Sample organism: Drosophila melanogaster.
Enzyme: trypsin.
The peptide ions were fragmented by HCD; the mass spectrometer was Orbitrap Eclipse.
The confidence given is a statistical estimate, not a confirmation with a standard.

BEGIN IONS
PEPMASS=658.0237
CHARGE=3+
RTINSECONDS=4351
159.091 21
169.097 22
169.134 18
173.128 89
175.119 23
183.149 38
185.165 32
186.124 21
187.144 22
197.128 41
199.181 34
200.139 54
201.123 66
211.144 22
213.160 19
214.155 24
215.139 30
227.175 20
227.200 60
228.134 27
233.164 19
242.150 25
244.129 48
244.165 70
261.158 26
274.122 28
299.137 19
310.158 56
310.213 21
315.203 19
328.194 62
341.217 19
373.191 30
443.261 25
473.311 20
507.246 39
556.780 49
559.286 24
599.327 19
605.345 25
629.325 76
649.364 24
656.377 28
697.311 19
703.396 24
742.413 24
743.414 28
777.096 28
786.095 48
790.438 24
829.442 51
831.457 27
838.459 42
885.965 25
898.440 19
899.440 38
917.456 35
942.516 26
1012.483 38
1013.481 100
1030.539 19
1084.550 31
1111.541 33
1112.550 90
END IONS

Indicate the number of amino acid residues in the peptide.
Peptide length = 18 residues.

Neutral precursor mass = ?
Applying (m/z − 1.00728) × 3 yields 1971.049 Da.

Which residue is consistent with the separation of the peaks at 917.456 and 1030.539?
With a residue mass of 113.084, leucine or isoleucine (L/I) matches the gap of 113.083.

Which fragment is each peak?
244.129	y2
443.261	y4
629.325	y6
742.413	y7
829.442	y8
942.516	y9
274.122	b2
373.191	b3
656.377	b6
917.456	b8
1030.539	b9
899.440	b8-18

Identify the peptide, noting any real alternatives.
LC(cam)VLGLC(cam)TLISLGEAKPQ, 0.99

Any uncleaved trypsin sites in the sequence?
None.

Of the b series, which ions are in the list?
b2, b3, b6, b8 and b9.

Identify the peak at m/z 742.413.
What appears at m/z 742.413 is y7, namely the last 7 residues (LGEAKPQ), charge 1+.